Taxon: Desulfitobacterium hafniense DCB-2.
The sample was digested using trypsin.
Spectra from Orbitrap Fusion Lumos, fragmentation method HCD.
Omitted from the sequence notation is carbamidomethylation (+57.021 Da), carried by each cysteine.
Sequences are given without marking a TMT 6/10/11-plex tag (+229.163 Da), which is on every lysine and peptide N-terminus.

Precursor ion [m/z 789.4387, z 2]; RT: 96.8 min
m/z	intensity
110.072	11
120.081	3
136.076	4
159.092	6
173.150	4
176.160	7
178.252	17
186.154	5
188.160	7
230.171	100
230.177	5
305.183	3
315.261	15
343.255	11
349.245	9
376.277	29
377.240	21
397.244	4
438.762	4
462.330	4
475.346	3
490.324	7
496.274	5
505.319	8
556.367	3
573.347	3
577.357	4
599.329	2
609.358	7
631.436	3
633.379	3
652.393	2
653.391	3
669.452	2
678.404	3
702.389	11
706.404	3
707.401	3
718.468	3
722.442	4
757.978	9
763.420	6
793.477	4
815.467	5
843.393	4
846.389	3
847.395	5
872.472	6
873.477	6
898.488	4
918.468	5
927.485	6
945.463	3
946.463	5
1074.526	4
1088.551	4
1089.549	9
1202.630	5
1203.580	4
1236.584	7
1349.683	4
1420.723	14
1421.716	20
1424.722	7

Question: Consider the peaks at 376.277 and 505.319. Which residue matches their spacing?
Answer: gap=129.042; residue=glutamate (E); residue mass=129.043

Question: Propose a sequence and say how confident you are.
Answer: FISEGYFEK
ID confidence: high

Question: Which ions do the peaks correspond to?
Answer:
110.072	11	n/a
120.081	3	imm F
136.076	4	imm Y
159.092	6	n/a
173.150	4	n/a
176.160	7	n/a
178.252	17	n/a
186.154	5	n/a
188.160	7	n/a
230.171	100	intact tag
230.177	5	n/a
305.183	3	n/a
315.261	15	n/a
343.255	11	n/a
349.245	9	a1
376.277	29	y1
377.240	21	b1
397.244	4	n/a
438.762	4	n/a
462.330	4	a2
475.346	3	n/a
490.324	7	b2
496.274	5	n/a
505.319	8	y2
556.367	3	n/a
573.347	3	n/a
577.357	4	b3
599.329	2	n/a
609.358	7	n/a
631.436	3	n/a
633.379	3	n/a
652.393	2	y3
653.391	3	n/a
669.452	2	n/a
678.404	3	a4
702.389	11	n/a
706.404	3	b4
707.401	3	n/a
718.468	3	n/a
722.442	4	n/a
757.978	9	n/a
763.420	6	b5
793.477	4	n/a
815.467	5	n/a
843.393	4	n/a
846.389	3	n/a
847.395	5	n/a
872.472	6	y5
873.477	6	y5 isotope
898.488	4	n/a
918.468	5	n/a
927.485	6	n/a
945.463	3	n/a
946.463	5	n/a
1074.526	4	n/a
1088.551	4	y7
1089.549	9	n/a
1202.630	5	n/a
1203.580	4	n/a
1236.584	7	n/a
1349.683	4	n/a
1420.723	14	n/a
1421.716	20	n/a
1424.722	7	n/a